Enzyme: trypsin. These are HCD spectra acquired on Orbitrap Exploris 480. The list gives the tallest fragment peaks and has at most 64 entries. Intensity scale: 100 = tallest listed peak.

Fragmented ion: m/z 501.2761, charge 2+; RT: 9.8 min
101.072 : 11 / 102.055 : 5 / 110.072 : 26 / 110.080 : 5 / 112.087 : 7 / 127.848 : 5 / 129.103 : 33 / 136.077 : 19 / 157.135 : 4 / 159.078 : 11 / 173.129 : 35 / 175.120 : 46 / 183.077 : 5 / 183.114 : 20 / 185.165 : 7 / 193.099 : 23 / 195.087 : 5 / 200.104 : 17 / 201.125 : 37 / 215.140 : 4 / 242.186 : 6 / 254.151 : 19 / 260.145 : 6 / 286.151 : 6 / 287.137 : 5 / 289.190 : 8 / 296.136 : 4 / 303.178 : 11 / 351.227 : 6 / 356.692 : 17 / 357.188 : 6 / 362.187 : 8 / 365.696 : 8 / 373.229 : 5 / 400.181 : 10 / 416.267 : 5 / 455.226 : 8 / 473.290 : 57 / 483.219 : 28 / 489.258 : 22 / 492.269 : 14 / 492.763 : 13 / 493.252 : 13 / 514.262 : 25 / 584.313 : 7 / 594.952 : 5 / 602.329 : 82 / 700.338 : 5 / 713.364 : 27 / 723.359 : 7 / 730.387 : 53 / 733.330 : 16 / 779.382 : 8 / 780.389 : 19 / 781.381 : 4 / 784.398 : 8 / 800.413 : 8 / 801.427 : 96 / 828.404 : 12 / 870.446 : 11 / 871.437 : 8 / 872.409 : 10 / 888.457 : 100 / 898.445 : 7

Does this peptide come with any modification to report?
No, none.

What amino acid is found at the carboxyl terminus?
It is arginine (R).

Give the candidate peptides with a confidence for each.
LSAQEGLQR
Probability: 0.99

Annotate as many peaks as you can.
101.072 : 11 Q immonium / 102.055 : 5 E immonium / 110.072 : 26 unknown / 110.080 : 5 unknown / 112.087 : 7 R-NH3 immonium / 127.848 : 5 unknown / 129.103 : 33 unknown / 136.077 : 19 unknown / 157.135 : 4 unknown / 159.078 : 11 internal SA / 173.129 : 35 a(2)+ / 175.120 : 46 y(1)+ / 183.077 : 5 unknown / 183.114 : 20 b(2)-H2O+ / 185.165 : 7 unknown / 193.099 : 23 unknown / 195.087 : 5 unknown / 200.104 : 17 internal AQ / 201.125 : 37 b(2)+ / 215.140 : 4 unknown / 242.186 : 6 unknown / 254.151 : 19 b(3)-H2O+ / 260.145 : 6 unknown / 286.151 : 6 y(2)-NH3+ / 287.137 : 5 internal SAQ / 289.190 : 8 unknown / 296.136 : 4 unknown / 303.178 : 11 y(2)+ / 351.227 : 6 unknown / 356.692 : 17 y(6)-H2O++ / 357.188 : 6 y(6)-NH3++ / 362.187 : 8 unknown / 365.696 : 8 y(6)++ / 373.229 : 5 unknown / 400.181 : 10 unknown / 416.267 : 5 y(3)+ / 455.226 : 8 unknown / 473.290 : 57 y(4)+ / 483.219 : 28 unknown / 489.258 : 22 unknown / 492.269 : 14 prec-H2O++ / 492.763 : 13 prec-NH3++ / 493.252 : 13 unknown / 514.262 : 25 unknown / 584.313 : 7 y(5)-H2O+ / 594.952 : 5 unknown / 602.329 : 82 y(5)+ / 700.338 : 5 unknown / 713.364 : 27 y(6)-NH3+ / 723.359 : 7 unknown / 730.387 : 53 y(6)+ / 733.330 : 16 unknown / 779.382 : 8 unknown / 780.389 : 19 unknown / 781.381 : 4 unknown / 784.398 : 8 y(7)-NH3+ / 800.413 : 8 unknown / 801.427 : 96 y(7)+ / 828.404 : 12 unknown / 870.446 : 11 y(8)-H2O+ / 871.437 : 8 y(8)-NH3+ / 872.409 : 10 unknown / 888.457 : 100 y(8)+ / 898.445 : 7 unknown